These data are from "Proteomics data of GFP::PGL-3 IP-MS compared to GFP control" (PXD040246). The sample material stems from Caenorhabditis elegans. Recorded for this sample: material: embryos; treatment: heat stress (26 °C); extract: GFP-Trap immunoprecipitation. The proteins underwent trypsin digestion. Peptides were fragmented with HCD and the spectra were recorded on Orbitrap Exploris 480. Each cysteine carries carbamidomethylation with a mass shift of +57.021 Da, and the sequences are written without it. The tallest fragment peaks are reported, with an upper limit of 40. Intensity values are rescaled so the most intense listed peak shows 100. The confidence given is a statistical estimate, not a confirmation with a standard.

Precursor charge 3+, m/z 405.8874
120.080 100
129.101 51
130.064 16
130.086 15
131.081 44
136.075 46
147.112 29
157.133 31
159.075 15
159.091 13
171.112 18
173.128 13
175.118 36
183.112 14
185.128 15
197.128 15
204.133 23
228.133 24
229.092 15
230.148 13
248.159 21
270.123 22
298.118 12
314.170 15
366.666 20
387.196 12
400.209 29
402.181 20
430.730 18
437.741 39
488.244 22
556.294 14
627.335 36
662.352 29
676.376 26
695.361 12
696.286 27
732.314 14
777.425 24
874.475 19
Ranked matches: {"LNNPTGGWTKK": "99%"}
Modifications: none; Elemental formula: C54H86N16O16; Precursor mass error: -0.3 ppm; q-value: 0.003; Protein match: Large ribosomal subunit protein uL30 (rpl-7, O01802); Position in protein: 209-219; Neutral mass: 1214.640 Da; Order not fixed by the main ion series: L1-N2, G6-K10
Matched peaks: 129.101 y1-H2O; 130.086 y1-NH3; 147.112 y1; 159.091 Imm-W; 228.133 b2; 400.209 precursor-NH3+++; 437.741 y8++; 676.376 y6; 777.425 y7; 874.475 y8